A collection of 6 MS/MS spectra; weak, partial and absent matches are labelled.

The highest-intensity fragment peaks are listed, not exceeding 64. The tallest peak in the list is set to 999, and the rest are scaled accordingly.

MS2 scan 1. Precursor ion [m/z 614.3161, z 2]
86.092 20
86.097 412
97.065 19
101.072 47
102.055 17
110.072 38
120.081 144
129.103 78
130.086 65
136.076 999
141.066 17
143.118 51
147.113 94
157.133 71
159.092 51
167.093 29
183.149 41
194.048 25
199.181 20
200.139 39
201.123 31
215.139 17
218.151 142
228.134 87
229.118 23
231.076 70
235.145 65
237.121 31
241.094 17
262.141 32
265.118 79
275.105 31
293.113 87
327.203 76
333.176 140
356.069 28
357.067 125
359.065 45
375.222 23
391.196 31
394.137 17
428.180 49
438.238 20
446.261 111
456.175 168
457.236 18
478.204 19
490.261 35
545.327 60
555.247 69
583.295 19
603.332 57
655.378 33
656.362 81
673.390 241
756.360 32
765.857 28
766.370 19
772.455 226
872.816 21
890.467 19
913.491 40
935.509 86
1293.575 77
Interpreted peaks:
- 86.097: imm(L/I)
- 101.072: imm(Q)
- 102.055: a1
- 129.103: y1-H2O
- 130.086: y1-NH3
- 136.076: imm(Y)
- 147.113: y1
- 200.139: y2-H2O
- 201.123: y2-NH3
- 218.151: y2
- 228.134: int VQ
- 229.118: int ID
- 265.118: a2
- 275.105: b2-H2O
- 293.113: b2
- 327.203: int VQV
- 333.176: y3
- 391.196: int YVQ
- 428.180: a3
- 446.261: y4
- 456.175: b3
- 545.327: y5
- 555.247: b4
- 655.378: y6-H2O
- 656.362: y6-NH3
- 673.390: y6
- 772.455: y7
- 935.509: y8
Rank 1: [+27.9949]-TYYVQVIDAK
Match confidence: probable
Next best: n/a
Mods: formylation on the N-terminus
Bond coverage: 8 of 9

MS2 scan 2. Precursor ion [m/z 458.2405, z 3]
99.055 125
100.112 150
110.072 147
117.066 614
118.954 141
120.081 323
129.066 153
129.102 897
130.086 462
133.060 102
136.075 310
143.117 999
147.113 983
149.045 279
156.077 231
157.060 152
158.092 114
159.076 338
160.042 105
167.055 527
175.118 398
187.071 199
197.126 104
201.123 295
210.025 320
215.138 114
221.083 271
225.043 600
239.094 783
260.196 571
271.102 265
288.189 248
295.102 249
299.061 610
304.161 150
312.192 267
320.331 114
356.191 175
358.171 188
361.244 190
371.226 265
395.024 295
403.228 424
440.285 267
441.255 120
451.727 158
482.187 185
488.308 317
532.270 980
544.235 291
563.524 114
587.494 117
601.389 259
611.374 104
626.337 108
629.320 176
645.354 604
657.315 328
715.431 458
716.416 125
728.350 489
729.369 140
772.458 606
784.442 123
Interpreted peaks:
- 158.092: y1-NH3
- 159.076: a2
- 175.118: y1
- 187.071: b2
- 304.161: y2
- 358.171: int GKD[+57.0215]
- 403.228: y3
- 532.270: y4
- 544.235: b5
- 629.320: a6
- 645.354: y5
- 657.315: b6
- 728.350: b7
Rank 1: DAGKD[+57.0215]IALEVER
Match confidence: uncertain
Next best: DAGK[+57.0215]DIALEVER (outside chance); D[+57.0215]AGKDIALEVER (outside chance)

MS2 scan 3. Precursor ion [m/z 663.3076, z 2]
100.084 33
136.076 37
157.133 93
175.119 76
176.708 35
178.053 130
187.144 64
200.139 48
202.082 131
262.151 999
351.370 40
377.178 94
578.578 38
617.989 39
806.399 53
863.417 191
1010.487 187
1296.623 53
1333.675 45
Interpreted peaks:
- 175.119: y1
- 202.082: b2
- 262.151: y2
- 806.399: y8
- 863.417: y9
- 1010.487: y10
Rank 1: NSNFGGS[+27.9949]TSAISR
Match confidence: outside chance
Next best: NSNFGGSTS[+27.9949]AISR (outside chance); NSNFGGST[+27.9949]SAISR (outside chance); NSNFGGSTSAIS[+27.9949]R (outside chance)

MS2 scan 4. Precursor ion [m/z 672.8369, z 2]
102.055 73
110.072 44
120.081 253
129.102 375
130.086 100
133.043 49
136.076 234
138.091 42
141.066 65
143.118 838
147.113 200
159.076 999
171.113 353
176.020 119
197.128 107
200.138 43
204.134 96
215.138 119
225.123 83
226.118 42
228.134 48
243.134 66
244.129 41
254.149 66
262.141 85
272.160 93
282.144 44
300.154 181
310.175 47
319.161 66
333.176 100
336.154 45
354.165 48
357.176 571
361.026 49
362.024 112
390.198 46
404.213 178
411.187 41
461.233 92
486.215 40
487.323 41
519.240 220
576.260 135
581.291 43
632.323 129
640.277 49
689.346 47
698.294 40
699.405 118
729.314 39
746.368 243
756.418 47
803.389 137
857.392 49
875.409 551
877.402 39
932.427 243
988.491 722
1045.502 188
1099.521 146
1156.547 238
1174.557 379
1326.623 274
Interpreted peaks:
- 102.055: imm(E)
- 129.102: y1-H2O
- 130.086: y1-NH3
- 143.118: a2
- 147.113: y1
- 171.113: b2
- 200.138: int NI-CO
- 215.138: int LE-CO
- 225.123: int LE-H2O
- 228.134: int NI
- 243.134: int LE
- 244.129: y2-H2O
- 262.141: y2
- 272.160: int IE[+57.0215]-CO
- 282.144: int IE[+57.0215]-H2O
- 300.154: int IE[+57.0215]
- 333.176: y3
- 357.176: b3
- 404.213: y4
- 519.240: y5
- 581.291: b5-H2O
- 632.323: y6
- 746.368: y7
- 857.392: y8-H2O
- 875.409: y8
- 988.491: y9
- 1156.547: y10-H2O
- 1174.557: y10
Rank 1: GIE[+57.0215]LENIDAADK
Match confidence: favoured
Next best: n/a

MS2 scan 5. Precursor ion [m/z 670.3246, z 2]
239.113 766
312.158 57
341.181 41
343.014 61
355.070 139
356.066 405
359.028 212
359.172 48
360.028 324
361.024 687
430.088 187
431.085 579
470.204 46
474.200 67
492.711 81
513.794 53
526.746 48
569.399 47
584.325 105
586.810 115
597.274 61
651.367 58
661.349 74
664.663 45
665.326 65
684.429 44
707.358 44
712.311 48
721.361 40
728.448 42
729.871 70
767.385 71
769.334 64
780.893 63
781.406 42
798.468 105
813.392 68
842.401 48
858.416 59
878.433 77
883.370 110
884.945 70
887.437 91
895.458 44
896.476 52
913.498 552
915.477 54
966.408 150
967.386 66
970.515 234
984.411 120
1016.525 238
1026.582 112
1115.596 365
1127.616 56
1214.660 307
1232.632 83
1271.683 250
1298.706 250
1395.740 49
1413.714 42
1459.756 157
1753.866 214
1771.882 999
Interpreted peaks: none made
Rank 1: unidentified

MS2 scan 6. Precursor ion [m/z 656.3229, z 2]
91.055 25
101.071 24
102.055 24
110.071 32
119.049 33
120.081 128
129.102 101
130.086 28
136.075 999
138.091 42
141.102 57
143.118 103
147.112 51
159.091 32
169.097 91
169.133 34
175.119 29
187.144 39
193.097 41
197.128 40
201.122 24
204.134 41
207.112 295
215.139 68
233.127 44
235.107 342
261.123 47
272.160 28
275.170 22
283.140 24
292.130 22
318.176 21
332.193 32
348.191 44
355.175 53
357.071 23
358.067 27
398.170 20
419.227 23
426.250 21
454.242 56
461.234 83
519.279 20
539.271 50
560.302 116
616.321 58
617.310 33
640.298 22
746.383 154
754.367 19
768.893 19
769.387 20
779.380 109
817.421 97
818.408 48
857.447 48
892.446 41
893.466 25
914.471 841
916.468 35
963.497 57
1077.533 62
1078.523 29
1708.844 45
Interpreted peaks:
- 129.102: y1-H2O
- 130.086: y1-NH3
- 136.075: imm(Y)
- 141.102: int PA-CO
- 147.112: y1
- 159.091: imm(W)
- 169.097: int PA
- 201.122: y2-NH3
- 207.112: a2
- 233.127: int YP-CO
- 235.107: b2
- 261.123: int YP
- 275.170: y3
- 355.175: int PAW
- 398.170: b3
- 454.242: int PAWV
- 461.234: y4
- 539.271: y9²⁺
- 560.302: y5
- 746.383: y6
- 817.421: y7
- 914.471: y8
- 1077.533: y9
Rank 1: YAYPAWVE[+57.0215]GAK
Match confidence: favoured
Next best: n/a

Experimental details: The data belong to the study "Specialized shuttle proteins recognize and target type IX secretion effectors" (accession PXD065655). The sample analysed here came from Flavobacterium johnsoniae. The study asks which PorP/SprF-like shuttle proteins recognize Type B C-terminal domains (CTDs) of type IX secretion substrates in Flavobacterium johnsoniae. Strains producing sfGFP fused to various CTDs, or periplasmic sfGFP as a control, were cross-linked and anti-GFP pull-downs were analysed by label-free quantitative proteomics, with three biological replicates each injected three times. The proteins had been digested by trypsin. Analysis was carried out on Q Exactive Plus. Multiply charged fragments may be listed at their singly charged m/z, since the data were charge-deconvoluted.